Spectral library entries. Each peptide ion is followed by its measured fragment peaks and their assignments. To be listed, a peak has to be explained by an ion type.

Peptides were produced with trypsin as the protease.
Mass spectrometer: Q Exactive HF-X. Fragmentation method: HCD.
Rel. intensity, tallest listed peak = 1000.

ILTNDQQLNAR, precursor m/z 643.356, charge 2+
175.121|127 [y1]
187.146|43 [internal LT-CO]
199.183|874 [a2]
215.142|83 [internal LT]
216.101|126 [internal TN]
227.178|515 [b2]
230.080|22 [internal ND]
246.159|133 [y2]
310.216|27 [b3-H2O]
311.175|24 [internal LTN-H2O]
313.118|30 [internal TND-H2O]
328.228|88 [b3]
329.186|24 [internal LTN]
331.129|89 [internal TND]
360.203|295 [y3]
444.213|25 [internal LTND]
459.188|26 [internal TNDQ]
471.230|27 [y8-NH3²⁺]
473.289|303 [y4]
479.745|40 [y8²⁺]
521.266|40 [y9-H2O²⁺]
521.757|61 [y9-NH3²⁺]
539.290|26 [b5-H2O]
557.301|30 [b5]
577.806|91 [y10-H2O²⁺]
584.325|37 [y5-NH3]
586.812|45 [y10²⁺]
601.349|260 [y5]
634.350|128 [prec-H2O²⁺]
712.384|70 [y6-NH3]
729.409|341 [y6]
827.415|31 [y7-NH3]
844.438|332 [y7]
941.455|51 [y8-NH3]
958.482|418 [y8]
1041.522|38 [y9-H2O]
1042.506|102 [y9-NH3]
1059.531|1000 [y9]
1155.584|28 [y10-NH3]
1172.617|88 [y10]
Estimated probability: 99%

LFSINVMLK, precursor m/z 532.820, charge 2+
120.082|1000 [Imm-F]
129.104|47 [y1-H2O]
130.088|40 [y1-NH3]
147.115|71 [y1]
173.131|36 [internal SI-CO]
201.126|31 [internal SI]
214.121|28 [internal NV]
233.168|889 [a2]
235.109|29 [internal FS]
260.200|61 [y2]
261.163|229 [b2]
315.170|79 [internal SIN]
327.206|27 [internal INV]
330.185|41 [b3-H2O]
345.162|31 [internal NVM]
348.197|44 [b3]
391.242|119 [y3]
414.240|137 [internal SINV]
490.313|42 [y4]
604.356|129 [y5]
717.440|93 [y6]
804.474|704 [y7]
933.525|42 [y8-H2O]
951.545|163 [y8]
Estimated probability: 99%

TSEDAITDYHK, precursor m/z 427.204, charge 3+
102.057|78 [Imm-E]
110.073|301 [Imm-H]
129.104|66 [y1-H2O]
130.088|64 [y1-NH3]
136.078|61 [Imm-Y]
147.115|120 [y1]
159.079|75 [internal DA-CO]
161.094|429 [a2]
171.079|177 [b2-H2O]
187.073|87 [internal DA]
189.089|565 [b2]
199.073|85 [internal SE-H2O]
217.085|345 [internal SE]
224.124|54 [y3²⁺]
227.069|93 [internal ED-H2O]
245.080|139 [internal ED]
266.164|154 [y2-H2O]
284.175|337 [y2]
298.106|70 [internal EDA-H2O]
300.123|58 [b3-H2O]
301.133|184 [internal YH]
314.102|48 [internal SED-H2O]
316.118|128 [internal EDA]
332.113|335 [internal SED]
332.162|97 [y5²⁺]
403.150|152 [internal SEDA]
415.152|65 [b4-H2O]
416.163|68 [internal DYH]
433.163|108 [b4]
447.241|323 [y3]
476.205|46 [a5]
486.190|177 [b5-H2O]
504.200|144 [b5]
517.211|163 [internal TDYH]
537.253|70 [y9-H2O²⁺]
562.269|275 [y4]
589.777|46 [y10²⁺]
645.308|145 [y5-H2O]
663.318|1000 [y5]
776.403|189 [y6]
847.442|142 [y7]
962.472|164 [y8]
Estimated probability: 99%

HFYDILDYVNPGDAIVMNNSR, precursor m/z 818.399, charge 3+
110.073|94 [Imm-H]
120.083|101 [Imm-F]
136.077|981 [Imm-Y]
155.083|61 [internal PG]
185.167|80 [internal IV-CO]
213.163|48 [internal IV]
214.121|65 [internal VN]
229.121|82 [internal DI]
257.143|72 [a2]
270.112|456 [internal PGD]
285.138|167 [b2]
341.150|384 [internal PGDA]
376.197|48 [y3]
384.156|111 [internal NPGD]
395.206|59 [b6²⁺]
448.202|50 [b3]
454.236|112 [internal PGDAI]
490.243|237 [y4]
534.250|49 [b8²⁺]
563.231|150 [b4]
587.295|391 [y11²⁺]
621.285|540 [y5]
648.320|61 [a5]
676.316|266 [b5]
720.354|1000 [y6]
766.849|51 [b13-NH3²⁺]
789.402|178 [b6]
812.720|51 [prec-NH3³⁺]
833.441|408 [y7]
904.438|870 [b7]
1019.505|198 [y9]
1039.501|72 [b18²⁺]
1067.496|414 [b8]
1076.526|205 [y10]
1155.571|58 [y11-H2O]
1156.554|54 [y11-NH3]
1166.563|286 [b9]
1173.582|585 [y11]
1280.611|347 [b10]
1287.623|190 [y12]
Estimated probability: 99%